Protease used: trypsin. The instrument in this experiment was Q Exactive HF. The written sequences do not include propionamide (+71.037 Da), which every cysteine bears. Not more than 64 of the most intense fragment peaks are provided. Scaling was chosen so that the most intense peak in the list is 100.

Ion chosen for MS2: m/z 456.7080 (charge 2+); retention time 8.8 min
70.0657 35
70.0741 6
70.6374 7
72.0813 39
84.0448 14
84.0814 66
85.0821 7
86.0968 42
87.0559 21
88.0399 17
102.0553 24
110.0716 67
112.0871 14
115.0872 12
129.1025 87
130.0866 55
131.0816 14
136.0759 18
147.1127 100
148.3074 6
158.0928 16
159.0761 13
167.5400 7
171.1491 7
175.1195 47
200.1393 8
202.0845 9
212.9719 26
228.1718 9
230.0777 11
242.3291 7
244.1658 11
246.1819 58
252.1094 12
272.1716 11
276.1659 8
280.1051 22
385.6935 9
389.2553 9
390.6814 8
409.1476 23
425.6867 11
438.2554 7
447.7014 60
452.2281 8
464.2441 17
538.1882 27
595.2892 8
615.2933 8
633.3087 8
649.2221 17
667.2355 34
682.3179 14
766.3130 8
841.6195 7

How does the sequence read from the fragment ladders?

The 2+ precursor ion, m/z 456.7080, has neutral mass 911.401 Da.

Here is the y series, read from the C-terminus and starting from water plus a proton (19.018):
y1 147.1127: +128.0949 = K
y2 246.1819: +99.0692 = V
y 633.3087: +387.1268 = a gap that this step does not resolve
Step from the final y ion to the whole peptide (MH+): 279.10 = a gap that this step does not resolve

b series from the N-terminal end, starting value H+ (1.007):
b 280.1051: +279.0978 = a gap that this step does not resolve
b 409.1476: +129.0425 = E
b 538.1882: +129.0406 = E
b 667.2355: +129.0473 = E
b 766.3130: +99.0775 = V
End of the b ladder to MH+ - H2O: 128.09 = K

Combined: [gap 279.0978]EEEVK. These steps give only the mass of each gap.

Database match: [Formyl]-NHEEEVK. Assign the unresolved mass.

[Formyl]-NH weighs 279.097, for the gap of 279.0978.
The whole peptide comes to 911.398 Da, against 911.401 measured.

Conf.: strong, 90%
Ion assignments: 147.11 = y1 +K, 246.18 = y2 +V, 633.31 = y5 +EEE, 385.69 = y6^2+ +H, 280.11 = b2 +[Formyl]-NH, 409.15 = b3 +E, 538.19 = b4 +E, 667.24 = b5 +E, 766.31 = b6 +V, 129.10 = y1-18, 130.09 = y1-17, 228.17 = y2-18, 615.29 = y5-18, 649.22 = b5-18, 252.11 = a2, 447.70 = p-18^2+, 72.08 = imm(V), 84.04 = imm(E-18), 84.08 = imm(K-17), 87.06 = imm(N), 102.06 = imm(E), 110.07 = imm(H)